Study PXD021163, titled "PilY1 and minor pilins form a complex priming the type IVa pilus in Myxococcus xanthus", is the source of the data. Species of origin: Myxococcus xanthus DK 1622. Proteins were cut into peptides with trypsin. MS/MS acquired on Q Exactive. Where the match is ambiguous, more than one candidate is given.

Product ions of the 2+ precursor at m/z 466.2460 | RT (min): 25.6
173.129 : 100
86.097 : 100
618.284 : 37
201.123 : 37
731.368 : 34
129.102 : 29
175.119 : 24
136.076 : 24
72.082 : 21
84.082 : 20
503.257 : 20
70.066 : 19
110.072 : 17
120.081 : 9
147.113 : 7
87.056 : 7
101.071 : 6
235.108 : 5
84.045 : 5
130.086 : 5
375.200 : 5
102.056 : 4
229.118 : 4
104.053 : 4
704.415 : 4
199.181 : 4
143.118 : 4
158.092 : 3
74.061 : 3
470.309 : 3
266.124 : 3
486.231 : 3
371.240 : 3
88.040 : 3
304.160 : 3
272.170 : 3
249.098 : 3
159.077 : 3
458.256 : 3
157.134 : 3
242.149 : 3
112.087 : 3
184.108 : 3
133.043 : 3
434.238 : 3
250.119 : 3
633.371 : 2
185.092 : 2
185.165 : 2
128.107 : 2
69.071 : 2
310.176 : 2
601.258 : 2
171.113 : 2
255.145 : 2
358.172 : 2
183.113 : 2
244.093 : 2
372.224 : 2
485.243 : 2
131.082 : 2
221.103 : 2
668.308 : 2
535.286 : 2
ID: SLIDQAER
Est. probability: 99%
PTMs: none; Chemical formula: C38H66N12O15; Mass error: +0.4 ppm; Intensity explained: 62%; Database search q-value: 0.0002; From protein: Uncharacterized protein (MXAN_4180, Q1D4R8); Neutral mass: 930.477 Da; Order taken from the database: S1-L2
What each peak is: 173.129 = a2, 86.097 = immonium L/I, 618.284 = y5, 201.123 = b2, 731.368 = y6, 175.119 = y1, 503.257 = y4, 101.071 = immonium Q, 84.045 = immonium E-H2O, 375.200 = y3, 102.056 = immonium E, 229.118 = internal ID, 158.092 = y1-NH3, 486.231 = y4-NH3, 88.040 = immonium D, 304.160 = y2, 112.087 = immonium R-NH3, 601.258 = y5-NH3, 358.172 = y3-NH3, 183.113 = b2-H2O, 244.093 = internal DQ, 485.243 = y4-H2O